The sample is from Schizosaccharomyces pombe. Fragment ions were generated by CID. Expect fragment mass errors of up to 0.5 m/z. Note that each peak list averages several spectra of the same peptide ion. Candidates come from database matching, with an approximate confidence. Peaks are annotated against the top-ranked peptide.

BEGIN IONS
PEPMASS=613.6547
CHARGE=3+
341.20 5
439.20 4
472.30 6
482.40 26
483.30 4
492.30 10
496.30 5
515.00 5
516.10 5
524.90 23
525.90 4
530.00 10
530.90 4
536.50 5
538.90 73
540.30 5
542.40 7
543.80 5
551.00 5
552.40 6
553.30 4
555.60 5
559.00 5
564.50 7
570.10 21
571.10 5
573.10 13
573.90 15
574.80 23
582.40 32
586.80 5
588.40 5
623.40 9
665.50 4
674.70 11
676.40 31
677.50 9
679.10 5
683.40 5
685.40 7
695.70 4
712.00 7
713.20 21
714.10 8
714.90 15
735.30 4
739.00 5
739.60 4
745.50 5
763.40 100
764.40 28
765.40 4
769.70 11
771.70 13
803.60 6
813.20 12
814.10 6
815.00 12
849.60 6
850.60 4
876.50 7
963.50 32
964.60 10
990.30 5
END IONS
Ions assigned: y4 at 492.30, y6 +AI at 676.40, y7 +S at 763.40, y8 +I at 876.50, y14++ at 769.70, b4 at 439.20, b5 +I at 552.40, b6 +A at 623.40, b8 +PE at 849.60, b9 +N at 963.50, b9++ at 482.40, b10++ +I at 538.90, b11++ +S at 582.40, b13++ +AI at 674.70, b14++ +E at 739.00, b15++ +E at 803.60, b10-H2O++ at 530.00, y6 isotope at 677.50, y7 isotope at 764.40, b9 isotope at 964.60
Best candidate: TSIHIAPENISAIEESK
Posterior probability: 99%
Formula: C79H131N21O29 | Matched intensity: 56% | Cleavages seen: 11 of 16 | Protein: UBA domain-containing protein 8 (ucp8, O94685) | Location: 547-563 | Residues whose order the peaks leave open: T1-I3, P7-E8, A12-I13, S16-K17